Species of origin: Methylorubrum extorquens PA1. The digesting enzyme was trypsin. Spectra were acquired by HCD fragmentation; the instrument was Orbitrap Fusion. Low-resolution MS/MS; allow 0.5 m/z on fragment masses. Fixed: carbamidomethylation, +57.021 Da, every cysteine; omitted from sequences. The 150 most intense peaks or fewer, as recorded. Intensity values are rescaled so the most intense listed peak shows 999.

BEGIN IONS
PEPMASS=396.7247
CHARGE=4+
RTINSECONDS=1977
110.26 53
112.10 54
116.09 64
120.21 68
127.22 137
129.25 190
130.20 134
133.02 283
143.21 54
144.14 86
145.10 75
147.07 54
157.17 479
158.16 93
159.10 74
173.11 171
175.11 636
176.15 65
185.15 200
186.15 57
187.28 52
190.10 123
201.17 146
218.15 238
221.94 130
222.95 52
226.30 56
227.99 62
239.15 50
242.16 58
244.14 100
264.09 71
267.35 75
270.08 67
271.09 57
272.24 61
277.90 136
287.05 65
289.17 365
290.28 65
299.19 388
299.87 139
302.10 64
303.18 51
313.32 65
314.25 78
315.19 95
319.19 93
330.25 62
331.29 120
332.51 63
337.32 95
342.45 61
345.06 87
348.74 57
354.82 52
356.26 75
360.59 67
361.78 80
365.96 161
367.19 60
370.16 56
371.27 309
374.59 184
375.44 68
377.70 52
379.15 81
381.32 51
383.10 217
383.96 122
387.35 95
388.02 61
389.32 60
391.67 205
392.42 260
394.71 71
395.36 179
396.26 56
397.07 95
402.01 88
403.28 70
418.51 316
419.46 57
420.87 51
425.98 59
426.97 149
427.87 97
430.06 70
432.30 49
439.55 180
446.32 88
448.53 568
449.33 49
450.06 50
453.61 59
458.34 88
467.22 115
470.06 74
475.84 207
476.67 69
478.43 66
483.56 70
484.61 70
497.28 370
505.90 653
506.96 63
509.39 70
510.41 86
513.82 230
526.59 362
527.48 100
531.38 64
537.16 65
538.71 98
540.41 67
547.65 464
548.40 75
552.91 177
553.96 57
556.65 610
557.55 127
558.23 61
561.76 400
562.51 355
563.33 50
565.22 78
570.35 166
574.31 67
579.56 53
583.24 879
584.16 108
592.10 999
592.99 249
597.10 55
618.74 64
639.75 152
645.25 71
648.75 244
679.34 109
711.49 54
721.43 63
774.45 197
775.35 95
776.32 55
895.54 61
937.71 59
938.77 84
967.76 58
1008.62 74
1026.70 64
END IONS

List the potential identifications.
CGALATDIVRPVRR (0.99)

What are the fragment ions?
175.11 y1+, 331.29 y2+, 448.53 y7++, 505.90 y8++, 556.65 y9++, 371.27 y9+++, 592.10 y10++, 648.75 y11++, 218.15 b2+, 289.17 b3+, 574.31 b6+, 157.17 y1-H2O+, 510.41 y4-NH3+, 133.02 a1+, 190.10 a2+, 402.01 b8++ or b4+

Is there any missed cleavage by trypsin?
1; cleavage was missed after R13.

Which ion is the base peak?
Identity of m/z 592.10: y10++ - the last 10 residues (ATDIVRPVRR), charge 2+.

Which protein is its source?
Phosphoenolpyruvate carboxylase (ppc, A0A1S1P929), residues 383 to 396.